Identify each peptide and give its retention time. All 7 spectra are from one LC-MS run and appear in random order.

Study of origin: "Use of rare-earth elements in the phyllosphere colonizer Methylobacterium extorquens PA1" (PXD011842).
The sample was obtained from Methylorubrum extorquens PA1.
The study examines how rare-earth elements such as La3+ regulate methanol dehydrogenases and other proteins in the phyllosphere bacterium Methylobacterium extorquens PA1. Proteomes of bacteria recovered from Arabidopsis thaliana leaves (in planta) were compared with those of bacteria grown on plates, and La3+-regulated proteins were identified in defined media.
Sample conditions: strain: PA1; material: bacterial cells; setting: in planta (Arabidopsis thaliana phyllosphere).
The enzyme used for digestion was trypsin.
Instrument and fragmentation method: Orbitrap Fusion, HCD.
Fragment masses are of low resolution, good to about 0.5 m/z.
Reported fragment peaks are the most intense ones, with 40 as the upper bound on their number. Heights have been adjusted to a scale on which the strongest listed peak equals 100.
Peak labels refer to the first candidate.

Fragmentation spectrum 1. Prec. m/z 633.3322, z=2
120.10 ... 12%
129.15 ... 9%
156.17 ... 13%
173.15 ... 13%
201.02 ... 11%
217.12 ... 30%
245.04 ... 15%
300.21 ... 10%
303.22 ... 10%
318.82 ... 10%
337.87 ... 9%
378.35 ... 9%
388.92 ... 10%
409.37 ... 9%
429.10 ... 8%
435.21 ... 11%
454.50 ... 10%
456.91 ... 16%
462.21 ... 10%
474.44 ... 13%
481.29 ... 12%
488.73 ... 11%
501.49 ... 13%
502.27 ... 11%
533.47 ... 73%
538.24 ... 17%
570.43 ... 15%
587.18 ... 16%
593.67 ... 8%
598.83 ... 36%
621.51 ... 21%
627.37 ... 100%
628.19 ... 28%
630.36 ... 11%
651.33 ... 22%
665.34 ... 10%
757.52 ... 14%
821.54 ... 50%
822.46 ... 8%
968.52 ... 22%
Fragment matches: y4 538.24, y5 651.33, y7 821.54, y8 968.52, y9²⁺ 533.47, b2 201.02, a2 173.15, F immonium 120.10, y7 M+1 822.46
Candidate peptides: {"ISPFGLLEM[+15.9949]SR": "confident"}
RT (min): 75.4

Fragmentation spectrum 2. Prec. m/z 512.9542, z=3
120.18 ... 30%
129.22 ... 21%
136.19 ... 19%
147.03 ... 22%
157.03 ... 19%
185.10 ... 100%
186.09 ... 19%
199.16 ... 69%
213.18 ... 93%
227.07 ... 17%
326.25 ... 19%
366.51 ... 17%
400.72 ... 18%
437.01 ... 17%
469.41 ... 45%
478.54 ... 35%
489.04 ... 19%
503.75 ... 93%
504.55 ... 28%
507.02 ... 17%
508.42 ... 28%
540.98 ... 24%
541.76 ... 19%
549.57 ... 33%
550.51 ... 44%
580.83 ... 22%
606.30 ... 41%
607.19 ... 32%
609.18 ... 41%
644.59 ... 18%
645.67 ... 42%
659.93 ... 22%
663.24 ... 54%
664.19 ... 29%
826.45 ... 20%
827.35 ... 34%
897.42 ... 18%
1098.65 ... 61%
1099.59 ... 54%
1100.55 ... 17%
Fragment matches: y1 147.03, y6 663.24, y7 826.45, y8 897.42, y11 1098.65, y11²⁺ 549.57, y12²⁺ 606.30, b2 213.18, b3 326.25, y11-H2O²⁺ 540.98, a2 185.10, y1-H2O or y2-H2O²⁺ 129.22, prec-H2O³⁺ 507.02, Y immonium 136.19, y6 M+1 664.19
Candidate peptides: {"IVLIGGSAYAGEMKK": "confident"}
RT (min): 47.8

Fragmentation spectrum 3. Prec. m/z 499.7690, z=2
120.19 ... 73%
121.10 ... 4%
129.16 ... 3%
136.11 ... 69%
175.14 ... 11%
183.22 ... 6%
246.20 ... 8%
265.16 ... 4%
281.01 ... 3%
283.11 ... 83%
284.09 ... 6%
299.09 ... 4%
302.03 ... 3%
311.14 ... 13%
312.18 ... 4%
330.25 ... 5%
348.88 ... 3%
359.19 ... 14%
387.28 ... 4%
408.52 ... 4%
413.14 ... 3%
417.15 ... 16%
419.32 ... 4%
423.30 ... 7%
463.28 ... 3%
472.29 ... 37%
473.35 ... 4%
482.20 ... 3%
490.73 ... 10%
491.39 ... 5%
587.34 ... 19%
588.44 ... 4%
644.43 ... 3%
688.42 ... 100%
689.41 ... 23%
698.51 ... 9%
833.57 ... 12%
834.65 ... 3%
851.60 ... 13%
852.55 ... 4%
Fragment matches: y1 175.14, y2 246.20, y3 359.19, y4 472.29, y5 587.34, y6 688.42, y7 851.60, b2 311.14, y7-H2O²⁺ 417.15, a2 283.11, prec-H2O²⁺ 490.73, Y immonium 136.11, y4 M+1 473.35, y5 M+1 588.44, y6 M+1 689.41, y7 M+1 852.55
Candidate peptides: {"FYTDLLAR": "confident"}
RT (min): 62.0

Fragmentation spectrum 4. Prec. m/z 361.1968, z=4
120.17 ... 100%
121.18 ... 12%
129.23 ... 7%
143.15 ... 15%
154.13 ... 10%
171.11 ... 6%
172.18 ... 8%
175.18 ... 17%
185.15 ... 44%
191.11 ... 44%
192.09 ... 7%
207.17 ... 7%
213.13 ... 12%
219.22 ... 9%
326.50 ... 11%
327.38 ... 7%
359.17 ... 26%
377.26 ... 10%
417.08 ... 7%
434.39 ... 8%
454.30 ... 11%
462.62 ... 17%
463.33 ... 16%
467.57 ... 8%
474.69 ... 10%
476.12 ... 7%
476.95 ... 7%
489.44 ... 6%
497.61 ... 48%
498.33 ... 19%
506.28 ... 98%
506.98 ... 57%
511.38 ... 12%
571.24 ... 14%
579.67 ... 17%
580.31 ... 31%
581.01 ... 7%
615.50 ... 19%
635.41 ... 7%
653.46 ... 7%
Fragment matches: y1 175.18, y3 359.17, y6²⁺ 377.26, y7²⁺ 434.39, y8²⁺ 462.62, y9²⁺ 506.28, y10²⁺ 579.67, y11²⁺ 615.50, b2 213.13, y5-NH3 635.41, a2 185.15, F immonium 120.17
Candidate peptides: {"IVAFSGNTHRPSR": "confident"}
RT (min): 16.2

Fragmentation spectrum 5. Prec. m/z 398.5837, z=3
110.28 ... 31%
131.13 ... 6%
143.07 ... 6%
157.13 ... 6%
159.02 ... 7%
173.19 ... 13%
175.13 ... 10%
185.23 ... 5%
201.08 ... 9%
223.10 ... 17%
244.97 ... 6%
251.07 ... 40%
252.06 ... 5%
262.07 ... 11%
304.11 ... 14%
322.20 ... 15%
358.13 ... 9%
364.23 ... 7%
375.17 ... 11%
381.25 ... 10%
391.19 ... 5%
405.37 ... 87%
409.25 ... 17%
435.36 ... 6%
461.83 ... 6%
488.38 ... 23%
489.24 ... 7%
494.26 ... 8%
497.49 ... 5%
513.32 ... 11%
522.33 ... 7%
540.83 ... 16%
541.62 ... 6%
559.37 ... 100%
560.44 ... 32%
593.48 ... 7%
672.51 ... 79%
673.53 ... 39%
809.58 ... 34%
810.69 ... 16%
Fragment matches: y1 175.13, y2 262.07, y3 375.17, y4 488.38, y5 559.37, y6 672.51, y7 809.58, y7²⁺ 405.37, y8²⁺ 461.83, y9²⁺ 497.49, y10²⁺ 540.83, b2 201.08, b5 522.33, y1-H2O 157.13, y3-NH3 358.13, a2 173.19, H immonium 110.28, y4 M+1 489.24, y5 M+1 560.44, y6 M+1 673.53, y7 M+1 810.69
Candidate peptides: {"ISAIHLAILSR": "confident"}
RT (min): 57.8

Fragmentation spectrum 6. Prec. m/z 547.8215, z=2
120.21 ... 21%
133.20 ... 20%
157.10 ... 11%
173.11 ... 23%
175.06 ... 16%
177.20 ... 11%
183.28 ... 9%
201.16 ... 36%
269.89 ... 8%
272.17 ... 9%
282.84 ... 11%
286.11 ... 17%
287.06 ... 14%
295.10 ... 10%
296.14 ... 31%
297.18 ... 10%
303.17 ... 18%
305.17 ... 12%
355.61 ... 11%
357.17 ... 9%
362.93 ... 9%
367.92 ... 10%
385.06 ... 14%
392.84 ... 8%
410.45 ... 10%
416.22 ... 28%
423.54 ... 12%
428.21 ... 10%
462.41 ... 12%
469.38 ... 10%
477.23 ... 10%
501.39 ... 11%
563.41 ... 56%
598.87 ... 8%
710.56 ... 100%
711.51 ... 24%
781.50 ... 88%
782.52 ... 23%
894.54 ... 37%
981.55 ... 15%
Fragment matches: y1 175.06, y3 303.17, y4 416.22, y5 563.41, y6 710.56, y6²⁺ 355.61, y7 781.50, y8 894.54, y9 981.55, b2 201.16, b4 385.06, y1-H2O 157.10, b2-H2O 183.28, b3-H2O 296.14, a2 173.11, a4 357.17, a3 or y3-NH3 286.11, F immonium 120.21, y6 M+1 711.51, y7 M+1 782.52
Candidate peptides: {"LSIAFFLGAR": "confident"}
RT (min): 89.8

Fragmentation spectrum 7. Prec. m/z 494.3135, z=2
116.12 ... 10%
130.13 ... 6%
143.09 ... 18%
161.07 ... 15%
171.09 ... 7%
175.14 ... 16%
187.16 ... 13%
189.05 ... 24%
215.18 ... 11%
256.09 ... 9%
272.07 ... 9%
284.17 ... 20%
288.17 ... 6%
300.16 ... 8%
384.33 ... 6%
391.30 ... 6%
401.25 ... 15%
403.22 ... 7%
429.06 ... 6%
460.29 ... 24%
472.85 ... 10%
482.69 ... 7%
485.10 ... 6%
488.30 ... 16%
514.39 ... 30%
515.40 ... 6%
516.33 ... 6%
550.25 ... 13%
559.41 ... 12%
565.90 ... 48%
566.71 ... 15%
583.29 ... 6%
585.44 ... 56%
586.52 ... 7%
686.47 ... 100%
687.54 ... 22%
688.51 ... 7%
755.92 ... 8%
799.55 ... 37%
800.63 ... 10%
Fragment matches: y1 175.14, y2 288.17, y3 401.25, y4 514.39, y5 585.44, y6 686.47, y7 799.55, b2 189.05, b4 403.22, y3-NH3 384.33, y7-H2O²⁺ 391.30, b2-H2O 171.09, b3-H2O 284.17, a2 161.07, y4 M+1 515.40, y5 M+1 586.52, y6 M+1 687.54, y7 M+1 800.63
Candidate peptides: {"STITALLLR": "confident"}
RT (min): 68.3